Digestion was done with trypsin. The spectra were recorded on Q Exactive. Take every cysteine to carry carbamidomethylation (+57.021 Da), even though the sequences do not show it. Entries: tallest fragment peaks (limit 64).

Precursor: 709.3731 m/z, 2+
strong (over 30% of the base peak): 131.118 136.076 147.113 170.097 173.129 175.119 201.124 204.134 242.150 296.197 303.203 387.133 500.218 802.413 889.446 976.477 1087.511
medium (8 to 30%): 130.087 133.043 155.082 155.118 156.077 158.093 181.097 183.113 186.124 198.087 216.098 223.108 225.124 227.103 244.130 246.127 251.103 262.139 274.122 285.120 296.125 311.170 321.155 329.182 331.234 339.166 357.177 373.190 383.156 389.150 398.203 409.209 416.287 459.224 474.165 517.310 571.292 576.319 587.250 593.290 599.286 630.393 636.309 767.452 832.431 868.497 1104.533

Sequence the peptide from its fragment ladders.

Precursor m/z = 709.3731, charge = 2+, neutral mass = 1416.732 Da.

We read the y series from the C-terminus, starting from water plus a proton (19.018):
y1 147.113: +128.095 = K
y2 204.134: +57.021 = G
y3 303.203: +99.069 = V
y4 416.287: +113.084 = L/I
y5 576.319: +160.032 = C(+57.02)
y7 802.413: +226.094 = a gap, perhaps E + P
y8 889.446: +87.033 = S
y9 976.477: +87.031 = S
y10 1104.533: +128.056 = Q
Spacing between the final y ion and MH+: 313.21 = a gap of unknown composition

From these steps alone: [313.21]QSS[226.094]CLVGK. L stands for leucine or isoleucine, which have the same mass.

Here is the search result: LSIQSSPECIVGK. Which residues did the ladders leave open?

313.21: LSI, 313.200 by calculation
226.094: PE, 226.095 by calculation
The whole peptide comes to 1416.728 Da, against 1416.732 measured.

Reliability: 0.99
Explained peaks: y1-NH3 = 130.087 | immonium C(cam) = 133.043 | y1 = 147.113 | a2 = 173.129 | b2-H2O = 183.113 | y2-H2O = 186.124 | int QS-H2O = 198.087 | b2 = 201.124 | y2 = 204.134 | int QS = 216.098 | int PE = 227.103 | int IQ = 242.150 | int CI-CO = 246.127 | int CI = 274.122 | b3-H2O = 296.197 | y3 = 303.203 | int SIQ-H2O = 311.170 | int SIQ = 329.182 | int CIV = 373.190 | int PEC = 387.133 | y4 = 416.287 | int SPEC = 474.165 | int PECI = 500.218 | y5 = 576.319 | int PECIV = 599.286 | y7 = 802.413 | y8 = 889.446 | y9 = 976.477 | y10-NH3 = 1087.511 | y10 = 1104.533